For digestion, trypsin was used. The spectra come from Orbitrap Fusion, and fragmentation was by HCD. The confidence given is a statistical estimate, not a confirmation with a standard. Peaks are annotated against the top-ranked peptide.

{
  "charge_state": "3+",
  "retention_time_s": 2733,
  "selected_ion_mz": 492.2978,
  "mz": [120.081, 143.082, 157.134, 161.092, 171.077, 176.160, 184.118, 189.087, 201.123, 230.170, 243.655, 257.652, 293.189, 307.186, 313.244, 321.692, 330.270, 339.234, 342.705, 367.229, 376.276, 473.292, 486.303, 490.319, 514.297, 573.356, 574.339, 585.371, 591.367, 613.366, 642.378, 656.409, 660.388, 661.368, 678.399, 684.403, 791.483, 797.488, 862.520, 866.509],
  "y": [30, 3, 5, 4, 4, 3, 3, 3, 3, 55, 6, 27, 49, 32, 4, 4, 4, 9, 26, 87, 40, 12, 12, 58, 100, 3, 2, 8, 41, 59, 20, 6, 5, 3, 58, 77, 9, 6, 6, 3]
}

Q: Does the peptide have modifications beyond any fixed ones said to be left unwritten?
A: Affirmative: a TMT 6/10/11-plex tag on the N-terminus and a TMT 6/10/11-plex tag on K9.

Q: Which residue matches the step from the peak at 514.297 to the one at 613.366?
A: The residue matching the gap of 99.069 is valine (V), residue mass 99.068.

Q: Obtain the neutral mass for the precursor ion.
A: Neutral mass: 1473.872 Da; formula: (m/z − 1.00728) × 3.

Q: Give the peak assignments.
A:
| m/z | ion |
|---|---|
| 120.081 | imm F |
| 161.092 | int. ST-CO |
| 171.077 | int. ST-H2O |
| 184.118 | b1++ |
| 189.087 | int. ST |
| 201.123 | int. LS |
| 230.170 | intact tag |
| 257.652 | b2++ |
| 307.186 | b3++ |
| 339.234 | a1 |
| 342.705 | b4++ |
| 367.229 | b1 |
| 376.276 | y1 |
| 473.292 | y2-NH3 |
| 490.319 | y2 |
| 514.297 | b2 |
| 573.356 | y3-H2O |
| 574.339 | y3-NH3 |
| 585.371 | a3 |
| 591.367 | y3 |
| 613.366 | b3 |
| 656.409 | a4 |
| 660.388 | y4-H2O |
| 661.368 | y4-NH3 |
| 678.399 | y4 |
| 684.403 | b4 |
| 791.483 | y5 |
| 797.488 | b5 |
| 862.520 | y6 |
| 866.509 | b6-H2O |

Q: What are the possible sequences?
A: (+229.16)-HFVALSTNK(+229.16) (prob. 99%)